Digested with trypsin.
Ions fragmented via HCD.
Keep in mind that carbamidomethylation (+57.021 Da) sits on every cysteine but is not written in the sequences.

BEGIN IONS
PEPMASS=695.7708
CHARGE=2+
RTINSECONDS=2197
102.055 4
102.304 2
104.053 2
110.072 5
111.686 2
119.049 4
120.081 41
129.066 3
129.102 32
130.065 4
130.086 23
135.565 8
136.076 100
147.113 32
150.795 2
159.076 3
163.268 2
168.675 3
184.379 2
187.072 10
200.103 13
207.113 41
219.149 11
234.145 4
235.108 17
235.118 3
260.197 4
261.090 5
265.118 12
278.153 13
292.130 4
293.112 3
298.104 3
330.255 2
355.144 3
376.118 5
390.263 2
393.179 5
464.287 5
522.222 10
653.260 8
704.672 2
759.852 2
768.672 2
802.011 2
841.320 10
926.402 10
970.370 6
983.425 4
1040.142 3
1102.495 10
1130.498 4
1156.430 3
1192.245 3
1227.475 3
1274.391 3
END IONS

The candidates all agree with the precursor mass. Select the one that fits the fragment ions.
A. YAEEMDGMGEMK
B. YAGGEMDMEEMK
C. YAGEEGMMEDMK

YAGEEGMMEDMK, labeled C. Per candidate, the matched b and y ions number 5 for A, 6 for B and 11 for C.

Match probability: 99%
Annotation:
mz,ion
102.055,imm. E
104.053,imm. M
129.066,internal AG
129.102,y1-H2O
130.086,y1-NH3
136.076,imm. Y
147.113,y1
159.076,internal GE-CO
187.072,internal GE
207.113,a2
235.108,b2
261.090,internal ME
278.153,y2
292.130,b3
376.118,internal MED
393.179,y3
522.222,y4
653.260,y5
841.320,y7
970.370,y8
1156.430,y10
1227.475,y11